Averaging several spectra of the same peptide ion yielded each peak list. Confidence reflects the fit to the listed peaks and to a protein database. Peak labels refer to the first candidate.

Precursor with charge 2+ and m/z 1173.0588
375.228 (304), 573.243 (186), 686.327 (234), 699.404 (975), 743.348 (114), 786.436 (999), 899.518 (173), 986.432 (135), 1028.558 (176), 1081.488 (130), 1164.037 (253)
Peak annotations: {"y3": 375.228, "y6": 699.404, "y7": 786.436, "y8": 899.518, "y9": 1028.558, "b6": 573.243, "b7": 686.327, "b8": 743.348, "b10": 986.432, "p-H2O++": 1164.037}
Leading candidate: LASDEGLGNEDSEEISPQVTVR (prob. 0.90)
Elemental formula: C96H157N27O41
Calculated monoisotopic mass: 2344.1030 Da
Intensity explained: 96%
Backbone bonds with an ion: 9 of 21
Stretches of unproven order: L1-G6, N9-E10, D11-E13, P17-V19, T20-R22

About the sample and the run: Sample origin: Zea mays. Fragmentation type: CID.